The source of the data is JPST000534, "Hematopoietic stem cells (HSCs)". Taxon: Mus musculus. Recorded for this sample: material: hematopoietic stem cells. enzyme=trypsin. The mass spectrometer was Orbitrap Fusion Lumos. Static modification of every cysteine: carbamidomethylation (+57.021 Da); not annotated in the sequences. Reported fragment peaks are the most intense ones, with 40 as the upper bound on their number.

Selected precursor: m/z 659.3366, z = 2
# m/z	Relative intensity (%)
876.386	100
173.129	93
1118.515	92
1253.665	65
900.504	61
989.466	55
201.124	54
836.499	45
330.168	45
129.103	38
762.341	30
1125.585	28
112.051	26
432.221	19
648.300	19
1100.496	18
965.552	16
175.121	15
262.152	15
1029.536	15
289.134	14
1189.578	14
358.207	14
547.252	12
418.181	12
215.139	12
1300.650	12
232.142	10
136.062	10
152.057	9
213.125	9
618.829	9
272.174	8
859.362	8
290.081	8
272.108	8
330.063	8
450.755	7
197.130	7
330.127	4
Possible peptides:
1) KCEPIAM[Oxidation]TVPR, 90%
Chemical formula: C55H96N16O17S2
Calculated mass: 1316.6581 Da
Intensity explained: 23%
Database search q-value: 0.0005
Organism: Mus musculus
Annotation: 175.121 (y1) | 272.108 (b2-NH3) | 272.174 (y2) | 289.134 (b2) | 418.181 (b3) | 450.755 (y8++) | 836.499 (y8-CH4SO) | 900.504 (y8) | 965.552 (y9-CH4SO) | 1029.536 (y9) | 1125.585 (y10-CH4SO) | 1189.578 (y10)